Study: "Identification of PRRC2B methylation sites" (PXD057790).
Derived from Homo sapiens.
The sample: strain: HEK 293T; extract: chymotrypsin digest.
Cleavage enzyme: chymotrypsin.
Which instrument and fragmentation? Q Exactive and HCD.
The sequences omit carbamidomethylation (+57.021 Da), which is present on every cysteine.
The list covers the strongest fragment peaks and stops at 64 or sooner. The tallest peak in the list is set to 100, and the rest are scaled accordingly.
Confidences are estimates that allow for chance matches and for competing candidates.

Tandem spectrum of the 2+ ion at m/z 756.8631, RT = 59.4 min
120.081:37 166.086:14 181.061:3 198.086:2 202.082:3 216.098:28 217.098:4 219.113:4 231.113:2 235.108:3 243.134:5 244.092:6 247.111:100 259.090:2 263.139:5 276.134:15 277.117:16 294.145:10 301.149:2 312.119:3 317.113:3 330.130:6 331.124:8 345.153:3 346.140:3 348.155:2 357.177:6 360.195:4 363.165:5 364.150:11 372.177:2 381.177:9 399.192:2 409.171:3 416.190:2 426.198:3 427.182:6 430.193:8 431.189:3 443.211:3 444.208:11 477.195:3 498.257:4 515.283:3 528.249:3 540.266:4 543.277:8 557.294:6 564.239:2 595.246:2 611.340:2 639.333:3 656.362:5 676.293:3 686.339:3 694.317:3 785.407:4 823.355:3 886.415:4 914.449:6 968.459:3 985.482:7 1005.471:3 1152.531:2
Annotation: y1 (166.086); y2 (294.145); y3 (381.177); y4 (528.249); b3 (301.149); b4 (430.193); b5 (543.277); b6 (656.362); b7 (785.407); b8 (914.449); b9 (985.482); y2-H2O (276.134); y2-NH3 (277.117); y3-H2O (363.165); y3-NH3 (364.150); b6-NH3 (639.333); b9-NH3 (968.459); a5 (515.283); internal EEA-H2O (312.119); internal EEA (330.130); internal SNE (331.124); internal EAF (348.155); internal NEL (357.177); internal LEE (372.177); internal LEEA (443.211); internal SNEL (444.208); internal EEAF (477.195); immonium F (120.081)
Possible peptides:
  VSNELLEEAFSQF (99%)
PTMs: none
Chemical formula: C68H101N15O24
Theoretical neutral mass: 1511.7144 Da
Error: -1.8 ppm
Bond coverage: 10 of 12
Protein match: Splicing factor, proline- and glutamine-rich (SFPQ, P23246)
Observed mass: 1511.712 Da
Stretches of unproven order: V1-N3